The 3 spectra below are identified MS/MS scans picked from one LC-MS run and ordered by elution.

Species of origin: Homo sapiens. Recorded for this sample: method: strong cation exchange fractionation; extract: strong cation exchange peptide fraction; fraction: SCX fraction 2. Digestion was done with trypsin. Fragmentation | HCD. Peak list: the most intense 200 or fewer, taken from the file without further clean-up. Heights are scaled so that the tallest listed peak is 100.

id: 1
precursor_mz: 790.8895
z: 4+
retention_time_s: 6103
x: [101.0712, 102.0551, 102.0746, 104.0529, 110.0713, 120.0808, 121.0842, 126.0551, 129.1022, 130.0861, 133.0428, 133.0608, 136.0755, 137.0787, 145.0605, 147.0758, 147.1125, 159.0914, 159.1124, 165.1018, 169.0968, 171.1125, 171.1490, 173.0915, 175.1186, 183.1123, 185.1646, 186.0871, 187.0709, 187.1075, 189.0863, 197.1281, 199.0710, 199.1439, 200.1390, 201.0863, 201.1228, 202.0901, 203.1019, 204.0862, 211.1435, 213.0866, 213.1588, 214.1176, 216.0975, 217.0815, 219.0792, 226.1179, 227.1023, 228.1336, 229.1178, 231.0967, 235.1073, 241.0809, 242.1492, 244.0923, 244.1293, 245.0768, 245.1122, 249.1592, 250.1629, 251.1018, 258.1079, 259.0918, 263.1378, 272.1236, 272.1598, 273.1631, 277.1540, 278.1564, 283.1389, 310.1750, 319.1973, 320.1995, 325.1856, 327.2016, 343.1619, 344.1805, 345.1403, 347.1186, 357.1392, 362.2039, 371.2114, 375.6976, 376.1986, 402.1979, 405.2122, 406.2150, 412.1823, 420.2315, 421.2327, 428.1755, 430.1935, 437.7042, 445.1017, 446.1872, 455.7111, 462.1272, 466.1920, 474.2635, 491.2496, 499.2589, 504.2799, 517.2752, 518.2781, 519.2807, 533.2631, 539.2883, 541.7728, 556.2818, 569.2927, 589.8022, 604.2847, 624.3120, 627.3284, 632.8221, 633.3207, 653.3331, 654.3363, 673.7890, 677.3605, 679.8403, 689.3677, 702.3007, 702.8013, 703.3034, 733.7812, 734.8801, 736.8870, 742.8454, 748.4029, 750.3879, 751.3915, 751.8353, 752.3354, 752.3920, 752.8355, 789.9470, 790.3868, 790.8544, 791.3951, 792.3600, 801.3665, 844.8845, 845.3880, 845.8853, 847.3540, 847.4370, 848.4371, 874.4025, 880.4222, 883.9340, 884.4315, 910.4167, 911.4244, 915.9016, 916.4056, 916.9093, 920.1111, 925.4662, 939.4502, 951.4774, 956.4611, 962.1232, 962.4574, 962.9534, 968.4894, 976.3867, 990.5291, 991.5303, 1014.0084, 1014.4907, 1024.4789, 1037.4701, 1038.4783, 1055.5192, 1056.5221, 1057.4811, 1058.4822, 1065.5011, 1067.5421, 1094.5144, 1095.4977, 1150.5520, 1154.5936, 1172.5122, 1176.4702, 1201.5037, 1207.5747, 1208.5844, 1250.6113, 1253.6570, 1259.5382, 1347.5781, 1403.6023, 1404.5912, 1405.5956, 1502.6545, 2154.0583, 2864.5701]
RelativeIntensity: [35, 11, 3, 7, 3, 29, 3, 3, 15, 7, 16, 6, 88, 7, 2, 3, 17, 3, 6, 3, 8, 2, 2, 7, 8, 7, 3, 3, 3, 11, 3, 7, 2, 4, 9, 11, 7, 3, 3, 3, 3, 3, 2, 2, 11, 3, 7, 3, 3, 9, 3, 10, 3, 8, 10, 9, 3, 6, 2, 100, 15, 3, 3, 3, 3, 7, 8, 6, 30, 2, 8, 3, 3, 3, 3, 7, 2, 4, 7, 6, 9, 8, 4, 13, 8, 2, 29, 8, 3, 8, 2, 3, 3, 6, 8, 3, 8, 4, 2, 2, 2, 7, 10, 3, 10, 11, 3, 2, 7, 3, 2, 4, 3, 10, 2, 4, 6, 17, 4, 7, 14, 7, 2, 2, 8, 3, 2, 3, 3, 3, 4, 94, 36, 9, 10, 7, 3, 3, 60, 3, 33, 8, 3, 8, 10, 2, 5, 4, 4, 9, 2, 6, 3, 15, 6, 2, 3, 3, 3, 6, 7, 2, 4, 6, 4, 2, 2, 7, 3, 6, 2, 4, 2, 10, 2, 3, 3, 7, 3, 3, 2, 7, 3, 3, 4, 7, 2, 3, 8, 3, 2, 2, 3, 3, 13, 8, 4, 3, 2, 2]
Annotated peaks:
| m/z | ion |
|---|---|
| 101.0712 | imm Q |
| 102.0746 | imm Q isotope |
| 110.0713 | imm H |
| 120.0808 | imm F |
| 121.0842 | imm F isotope |
| 129.1022 | y1-H2O |
| 130.0861 | y1-NH3 |
| 133.0428 | imm C(cam) |
| 136.0755 | imm Y |
| 137.0787 | imm Y isotope |
| 145.0605 | internal-GS |
| 147.1125 | y1 |
| 159.1124 | internal-SV-CO |
| 169.0968 | internal-SV-H2O |
| 171.1490 | internal-VV-CO |
| 173.0915 | y3-NH3++ |
| 183.1123 | internal-IS-H2O |
| 187.1075 | internal-SV |
| 199.1439 | internal-VV |
| 200.1390 | internal-QV-CO |
| 201.1228 | internal-IS |
| 216.0975 | internal-NT |
| 226.1179 | internal-VGS-H2O |
| 228.1336 | internal-QV |
| 242.1492 | internal-IQ |
| 244.1293 | internal-VGS |
| 249.1592 | a2 |
| 250.1629 | a2 isotope |
| 263.1378 | internal-VY |
| 277.1540 | b2 |
| 278.1564 | b2 isotope |
| 327.2016 | internal-QVV |
| 347.1186 | internal-GSSD |
| 362.2039 | y3 |
| 375.6976 | y7++ |
| 376.1986 | y7++ isotope |
| 405.2122 | b3 |
| 406.2150 | b3 isotope |
| 455.7111 | y8++ |
| 499.2589 | y4 |
| 504.2799 | b4 |
| 556.2818 | y5 |
| 604.2847 | internal-PPGHNT |
| 653.3331 | y6 |
| 654.3363 | y6 isotope |
| 673.7890 | y12++ |
| 679.8403 | b11++ |
| 702.3007 | y13++ |
| 702.8013 | y13++ isotope |
| 703.3034 | y13++ 2nd isotope |
| 748.4029 | b6-H2O |
| 750.3879 | y7 |
| 751.3915 | y7 isotope |
| 751.8353 | y14++ |
| 752.3354 | y14++ isotope |
| 752.3920 | y7 2nd isotope |
| 752.8355 | y14++ 2nd isotope |
| 801.3665 | y15++ |
| 844.8845 | y16++ |
| 845.3880 | y16++ isotope |
| 845.8853 | y16++ 2nd isotope |
| 910.4167 | y8 |
| 911.4244 | y8 isotope |
| 1057.4811 | y9 |
| 1058.4822 | y9 isotope |
| 1172.5122 | y10 |
| 1259.5382 | y11 |
| 1403.6023 | y13 |
| 1502.6545 | y14 |
Call: YIQVVYLHNNNISVVGSSDFC[+57.0215]PPGHNTK as its M+1 isotope - fairly high

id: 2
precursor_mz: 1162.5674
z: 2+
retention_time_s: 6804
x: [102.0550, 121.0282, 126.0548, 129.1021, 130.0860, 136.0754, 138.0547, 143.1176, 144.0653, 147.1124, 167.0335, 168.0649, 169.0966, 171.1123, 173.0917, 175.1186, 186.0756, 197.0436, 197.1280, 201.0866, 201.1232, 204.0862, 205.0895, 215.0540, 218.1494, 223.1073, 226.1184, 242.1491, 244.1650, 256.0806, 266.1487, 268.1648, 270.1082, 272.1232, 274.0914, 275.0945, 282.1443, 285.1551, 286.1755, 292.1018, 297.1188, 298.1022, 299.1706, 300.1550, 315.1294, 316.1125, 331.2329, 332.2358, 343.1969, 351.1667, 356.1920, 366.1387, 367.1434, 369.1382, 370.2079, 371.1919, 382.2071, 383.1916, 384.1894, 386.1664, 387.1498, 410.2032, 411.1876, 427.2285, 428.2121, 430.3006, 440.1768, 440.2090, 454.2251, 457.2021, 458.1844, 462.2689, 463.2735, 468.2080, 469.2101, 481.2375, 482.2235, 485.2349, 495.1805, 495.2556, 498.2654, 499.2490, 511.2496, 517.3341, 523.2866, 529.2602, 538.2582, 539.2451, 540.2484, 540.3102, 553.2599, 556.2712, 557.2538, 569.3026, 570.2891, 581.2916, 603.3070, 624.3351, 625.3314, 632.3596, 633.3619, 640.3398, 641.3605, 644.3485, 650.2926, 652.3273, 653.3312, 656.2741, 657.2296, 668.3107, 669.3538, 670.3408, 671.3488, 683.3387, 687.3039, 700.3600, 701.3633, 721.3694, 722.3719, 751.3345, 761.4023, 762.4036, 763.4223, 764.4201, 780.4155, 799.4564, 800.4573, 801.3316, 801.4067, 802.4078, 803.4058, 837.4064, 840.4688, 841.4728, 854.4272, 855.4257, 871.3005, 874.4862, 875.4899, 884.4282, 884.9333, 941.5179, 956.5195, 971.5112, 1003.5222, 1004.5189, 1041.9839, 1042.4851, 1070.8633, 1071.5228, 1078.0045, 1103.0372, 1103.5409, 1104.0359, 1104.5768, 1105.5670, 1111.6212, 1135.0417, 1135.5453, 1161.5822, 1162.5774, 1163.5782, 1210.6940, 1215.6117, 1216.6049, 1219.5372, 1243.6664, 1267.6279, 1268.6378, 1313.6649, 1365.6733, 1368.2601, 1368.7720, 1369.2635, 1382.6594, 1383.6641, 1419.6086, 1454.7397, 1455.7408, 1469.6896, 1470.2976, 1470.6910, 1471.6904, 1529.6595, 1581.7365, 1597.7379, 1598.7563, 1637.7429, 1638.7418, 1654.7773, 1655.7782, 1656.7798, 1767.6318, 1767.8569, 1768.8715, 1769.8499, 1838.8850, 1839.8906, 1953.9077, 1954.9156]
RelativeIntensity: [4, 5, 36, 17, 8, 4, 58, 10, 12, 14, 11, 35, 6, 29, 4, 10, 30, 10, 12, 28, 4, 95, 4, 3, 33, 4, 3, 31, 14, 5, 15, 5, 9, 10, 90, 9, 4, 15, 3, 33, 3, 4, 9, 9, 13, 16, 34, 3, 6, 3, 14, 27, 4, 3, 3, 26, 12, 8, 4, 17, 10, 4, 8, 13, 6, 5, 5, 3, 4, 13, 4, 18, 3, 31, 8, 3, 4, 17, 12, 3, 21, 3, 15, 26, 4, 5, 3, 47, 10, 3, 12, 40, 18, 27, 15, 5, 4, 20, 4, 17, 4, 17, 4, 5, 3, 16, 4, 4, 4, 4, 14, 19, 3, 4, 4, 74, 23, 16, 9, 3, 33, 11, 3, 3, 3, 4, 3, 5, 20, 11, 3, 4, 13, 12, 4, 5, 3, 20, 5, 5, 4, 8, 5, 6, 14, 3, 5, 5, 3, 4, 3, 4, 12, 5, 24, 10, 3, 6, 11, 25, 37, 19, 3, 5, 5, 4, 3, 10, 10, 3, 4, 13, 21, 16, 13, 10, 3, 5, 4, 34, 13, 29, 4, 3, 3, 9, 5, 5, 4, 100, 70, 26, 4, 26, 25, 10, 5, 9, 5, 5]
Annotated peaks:
| m/z | ion |
|---|---|
| 102.0550 | imm E |
| 129.1021 | y1-H2O |
| 130.0860 | y1-NH3 |
| 136.0754 | imm Y |
| 143.1176 | a2 |
| 147.1124 | y1 |
| 171.1123 | b2 |
| 201.1232 | y2-NH3 |
| 218.1494 | y2 |
| 242.1491 | b3 |
| 272.1232 | internal-AAE |
| 297.1188 | internal-AEN-H2O |
| 299.1706 | internal-NAI |
| 315.1294 | internal-AEN |
| 331.2329 | y3 |
| 332.2358 | y3 isotope |
| 343.1969 | a4 |
| 356.1920 | internal-NAIG |
| 370.2079 | internal-AIGQ |
| 371.1919 | b4 |
| 386.1664 | internal-AAEN |
| 428.2121 | internal-ENAI |
| 430.3006 | y4 |
| 468.2080 | b5-NH3 |
| 469.2101 | b5-NH3 isotope |
| 485.2349 | b5 |
| 517.3341 | y5 |
| 538.2582 | b6-H2O |
| 539.2451 | b6-NH3 |
| 540.2484 | b6-NH3 isotope |
| 556.2712 | b6 |
| 632.3596 | y6 |
| 633.3619 | y6 isotope |
| 641.3605 | a7 |
| 652.3273 | b7-NH3 |
| 653.3312 | b7-NH3 isotope |
| 669.3538 | b7 |
| 761.4023 | y7 |
| 762.4036 | y7 isotope |
| 837.4064 | b9-NH3 |
| 854.4272 | b9 |
| 855.4257 | b9 isotope |
| 874.4862 | y8 |
| 875.4899 | y8 isotope |
| 884.4282 | y16++ |
| 884.9333 | y16++ isotope |
| 1003.5222 | y9 |
| 1004.5189 | y9 isotope |
| 1104.5768 | y10 |
| 1267.6279 | y11 |
| 1268.6378 | y11 isotope |
| 1382.6594 | y12 |
| 1383.6641 | y12 isotope |
| 1469.6896 | y13 |
| 1470.6910 | y13 isotope |
| 1471.6904 | y13 2nd isotope |
| 1637.7429 | y15-NH3 |
| 1638.7418 | y15-NH3 isotope |
| 1654.7773 | y15 |
| 1655.7782 | y15 isotope |
| 1656.7798 | y15 2nd isotope |
| 1767.8569 | y16 |
| 1768.8715 | y16 isotope |
| 1838.8850 | y17 |
| 1839.8906 | y17 isotope |
Call: VAAENAIGQSDYTEIEDSVLAK as its M+1 isotope - fairly high

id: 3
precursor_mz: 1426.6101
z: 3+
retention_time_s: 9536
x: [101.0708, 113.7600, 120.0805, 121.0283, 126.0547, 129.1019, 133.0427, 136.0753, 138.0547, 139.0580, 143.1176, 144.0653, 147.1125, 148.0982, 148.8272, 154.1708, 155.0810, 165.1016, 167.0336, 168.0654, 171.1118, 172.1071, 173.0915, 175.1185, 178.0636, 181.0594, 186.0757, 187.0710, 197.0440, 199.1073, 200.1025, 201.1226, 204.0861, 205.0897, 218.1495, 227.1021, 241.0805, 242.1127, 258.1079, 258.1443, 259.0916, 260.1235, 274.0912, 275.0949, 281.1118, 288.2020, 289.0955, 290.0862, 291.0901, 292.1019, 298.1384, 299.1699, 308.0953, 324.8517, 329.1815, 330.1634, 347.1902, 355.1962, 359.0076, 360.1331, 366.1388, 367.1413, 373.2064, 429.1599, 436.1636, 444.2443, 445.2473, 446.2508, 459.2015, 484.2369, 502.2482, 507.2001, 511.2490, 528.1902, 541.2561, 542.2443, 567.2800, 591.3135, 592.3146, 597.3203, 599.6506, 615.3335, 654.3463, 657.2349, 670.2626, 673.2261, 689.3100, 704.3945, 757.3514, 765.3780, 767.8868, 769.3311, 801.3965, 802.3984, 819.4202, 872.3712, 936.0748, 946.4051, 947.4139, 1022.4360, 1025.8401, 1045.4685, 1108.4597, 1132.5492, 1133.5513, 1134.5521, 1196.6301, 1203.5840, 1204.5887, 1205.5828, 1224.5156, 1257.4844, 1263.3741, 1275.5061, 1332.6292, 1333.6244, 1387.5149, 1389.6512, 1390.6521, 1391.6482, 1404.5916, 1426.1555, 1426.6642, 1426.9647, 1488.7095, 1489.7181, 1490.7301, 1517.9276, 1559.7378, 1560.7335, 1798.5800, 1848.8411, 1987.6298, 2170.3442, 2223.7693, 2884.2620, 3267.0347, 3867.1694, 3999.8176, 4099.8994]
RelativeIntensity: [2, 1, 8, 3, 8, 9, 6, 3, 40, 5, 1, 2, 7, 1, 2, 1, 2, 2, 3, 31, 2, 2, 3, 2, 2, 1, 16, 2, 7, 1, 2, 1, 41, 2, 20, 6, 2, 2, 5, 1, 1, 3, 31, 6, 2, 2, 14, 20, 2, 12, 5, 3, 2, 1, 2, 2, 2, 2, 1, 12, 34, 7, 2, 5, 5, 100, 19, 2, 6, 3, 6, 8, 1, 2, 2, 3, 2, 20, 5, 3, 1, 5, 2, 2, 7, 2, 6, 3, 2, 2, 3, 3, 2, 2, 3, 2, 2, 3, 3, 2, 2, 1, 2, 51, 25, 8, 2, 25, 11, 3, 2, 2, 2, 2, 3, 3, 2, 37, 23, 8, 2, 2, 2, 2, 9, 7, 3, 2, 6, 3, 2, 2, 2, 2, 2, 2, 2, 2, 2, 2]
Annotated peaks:
| m/z | ion |
|---|---|
| 101.0708 | imm Q |
| 120.0805 | imm F |
| 129.1019 | y1-H2O |
| 133.0427 | imm C(cam) |
| 136.0753 | imm Y |
| 143.1176 | internal-LG-CO |
| 147.1125 | y1 |
| 155.0810 | b2-H2O |
| 171.1118 | internal-LG |
| 172.1071 | internal-QA-CO |
| 173.0915 | b2 |
| 187.0710 | internal-GE |
| 199.1073 | internal-PE-CO |
| 200.1025 | internal-QA |
| 201.1226 | y2-NH3 |
| 218.1495 | y2 |
| 227.1021 | internal-PE |
| 242.1127 | b3-H2O |
| 258.1079 | internal-EQ |
| 260.1235 | b3 |
| 289.0955 | internal-C[+57.0215]Q |
| 298.1384 | internal-EAP |
| 299.1699 | internal-QAV |
| 329.1815 | y3-H2O |
| 330.1634 | y3-NH3 |
| 347.1902 | y3 |
| 355.1962 | b4-H2O |
| 360.1331 | internal-C[+57.0215]QA |
| 373.2064 | b4 |
| 429.1599 | internal-PSED |
| 436.1636 | internal-FC[+57.0215]Q |
| 444.2443 | y4 |
| 445.2473 | y4 isotope |
| 446.2508 | y4 2nd isotope |
| 459.2015 | internal-C[+57.0215]QAV |
| 484.2369 | b5-H2O |
| 502.2482 | b5 |
| 507.2001 | internal-FC[+57.0215]QA |
| 542.2443 | internal-PSEDL |
| 591.3135 | y5 |
| 592.3146 | y5 isotope |
| 597.3203 | b6-H2O |
| 615.3335 | b6 |
| 654.3463 | b7-H2O |
| 689.3100 | internal-PSEDLF |
| 704.3945 | y6 |
| 801.3965 | b8 |
| 802.3984 | b8 isotope |
| 819.4202 | y7 |
| 1132.5492 | y10 |
| 1133.5513 | y10 isotope |
| 1134.5521 | y10 2nd isotope |
| 1203.5840 | y11 |
| 1204.5887 | y11 isotope |
| 1205.5828 | y11 2nd isotope |
| 1332.6292 | y12 |
| 1333.6244 | y12 isotope |
| 1389.6512 | y13 |
| 1390.6521 | y13 isotope |
| 1391.6482 | y13 2nd isotope |
| 1488.7095 | y14 |
| 1489.7181 | y14 isotope |
| 1490.7301 | y14 2nd isotope |
Call: TASLELGEDDDEQEDDDIEYFC[+57.0215]QAVGEAPSEDLFPEAK as its M+1 isotope - fairly high